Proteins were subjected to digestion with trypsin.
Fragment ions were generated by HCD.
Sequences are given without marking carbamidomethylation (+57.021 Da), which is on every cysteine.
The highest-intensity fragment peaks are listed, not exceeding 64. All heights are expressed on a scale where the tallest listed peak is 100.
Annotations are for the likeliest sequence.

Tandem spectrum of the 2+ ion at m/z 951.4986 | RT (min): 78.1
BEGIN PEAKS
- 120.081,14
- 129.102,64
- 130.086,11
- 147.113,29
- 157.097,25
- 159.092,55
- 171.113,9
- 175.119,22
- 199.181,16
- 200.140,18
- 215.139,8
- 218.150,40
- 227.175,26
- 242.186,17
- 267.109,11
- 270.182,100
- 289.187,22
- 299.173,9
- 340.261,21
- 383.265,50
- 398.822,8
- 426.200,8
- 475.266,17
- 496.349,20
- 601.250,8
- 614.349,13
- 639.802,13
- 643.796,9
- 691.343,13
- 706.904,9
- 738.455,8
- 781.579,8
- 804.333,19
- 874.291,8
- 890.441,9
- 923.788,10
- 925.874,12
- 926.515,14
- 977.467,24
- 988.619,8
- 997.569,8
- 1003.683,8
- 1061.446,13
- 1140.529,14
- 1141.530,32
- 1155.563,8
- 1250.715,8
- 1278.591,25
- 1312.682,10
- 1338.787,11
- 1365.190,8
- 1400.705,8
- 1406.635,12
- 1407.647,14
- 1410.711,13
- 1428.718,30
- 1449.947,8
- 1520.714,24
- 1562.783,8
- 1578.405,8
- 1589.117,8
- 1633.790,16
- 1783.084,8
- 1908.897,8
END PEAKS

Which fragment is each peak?
147.113 y1 +K
218.150 y2 +A
289.187 y3 +A
475.266 y4 +W
691.343 y6 +SE
890.441 y8 +QA
977.467 y9 +S
1140.529 y10 +Y
1406.635 y12 +EH
157.097 b1 +[Carbamyl]-L
270.182 b2 +I
383.265 b3 +I
496.349 b4 +L
130.086 y1-NH3
200.140 y2-H2O
129.102 a1
242.186 a2
199.181 int(II-CO)
227.175 int(II)
267.109 int(EH)
340.261 int(IIL)
159.092 imm(W)
1407.647 y12+i

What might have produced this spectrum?
1) [Carbamyl]-LIILEHYSQASEWAAK 99%

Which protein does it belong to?
Glucosamine-6-phosphate deaminase 1 (GNPDA1, P46926), residues 3 to 18.